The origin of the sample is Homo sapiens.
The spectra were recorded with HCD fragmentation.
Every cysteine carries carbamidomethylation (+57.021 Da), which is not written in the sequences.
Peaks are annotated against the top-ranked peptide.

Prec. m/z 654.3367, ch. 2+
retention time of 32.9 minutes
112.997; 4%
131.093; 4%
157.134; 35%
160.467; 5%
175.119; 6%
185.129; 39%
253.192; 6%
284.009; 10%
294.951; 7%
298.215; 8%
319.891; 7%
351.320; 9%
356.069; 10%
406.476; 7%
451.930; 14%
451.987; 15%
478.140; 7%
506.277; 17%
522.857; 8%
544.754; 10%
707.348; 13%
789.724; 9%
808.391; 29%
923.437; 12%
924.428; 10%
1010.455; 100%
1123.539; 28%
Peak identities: [(175.119, "y1 +R"), (506.277, "y4 +PAY"), (707.348, "y6 +SN"), (808.391, "y7 +T"), (923.437, "y8 +D"), (1010.455, "y9 +S"), (1123.539, "y10 +L"), (185.129, "b2 +AL"), (298.215, "b3 +L"), (157.134, "a2")]
Peptide call: ALLSDTSNPAYR [very strong, 99%]
Modifications: none; Chemical formula: C56H90N16O20; Intensity explained: 67%; Backbone bonds with an ion: 7 of 11; Protein's organism: Homo sapiens; Residues the ladder does not order: A1-L2, S7-N8, P9-Y11